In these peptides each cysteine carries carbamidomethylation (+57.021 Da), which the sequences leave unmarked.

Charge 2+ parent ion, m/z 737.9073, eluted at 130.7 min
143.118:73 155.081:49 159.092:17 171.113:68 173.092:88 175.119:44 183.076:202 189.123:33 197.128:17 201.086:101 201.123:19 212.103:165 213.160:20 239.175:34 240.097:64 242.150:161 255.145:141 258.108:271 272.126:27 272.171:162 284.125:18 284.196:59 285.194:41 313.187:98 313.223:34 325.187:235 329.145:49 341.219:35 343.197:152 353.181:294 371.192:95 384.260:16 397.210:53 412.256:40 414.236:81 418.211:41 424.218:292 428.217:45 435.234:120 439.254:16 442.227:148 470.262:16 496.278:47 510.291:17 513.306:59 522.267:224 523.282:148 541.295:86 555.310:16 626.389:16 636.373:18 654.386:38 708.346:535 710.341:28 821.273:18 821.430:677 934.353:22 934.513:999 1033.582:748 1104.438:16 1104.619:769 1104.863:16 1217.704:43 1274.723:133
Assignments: 175.12 (y1) | 272.17 (y2) | 435.23 (y3) | 522.27 (y4) | 708.35 (y5) | 821.43 (y6) | 934.51 (y7) | 1033.58 (y8) | 1104.62 (y9) | 1217.70 (y10) | 1274.72 (y11) | 201.09 (b2) | 258.11 (b3) | 371.19 (b4) | 442.23 (b5) | 541.30 (b6) | 654.39 (b7) | 255.15 (y2-NH3) | 418.21 (y3-NH3) | 183.08 (b2-H2O) | 240.10 (b3-H2O) | 353.18 (b4-H2O) | 424.22 (b5-H2O) | 523.28 (b6-H2O) | 636.37 (b7-H2O) | 173.09 (a2) | 343.20 (a4) | 414.24 (a5) | 513.31 (a6) | 626.39 (a7) | 143.12 (internal GL-CO) | 171.11 (internal GL) | 213.16 (internal VI) | 242.15 (internal AGL) | 284.20 (internal LAV) | 313.19 (internal AGLA) | 341.22 (internal GLAV) | 159.09 (Imm-W)
Suggested sequence: EAGLAVIIWSYPR [very strong]
Mods: none
Chemical formula: C70H107N17O18
Share of listed intensity explained: 87%
Backbone bonds with an ion: 11 of 12
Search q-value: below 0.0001
Measured neutral mass: 1473.800 Da
Order taken from the database: E1-A2

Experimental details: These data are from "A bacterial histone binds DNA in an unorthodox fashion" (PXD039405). Digest: trypsin. These are HCD spectra.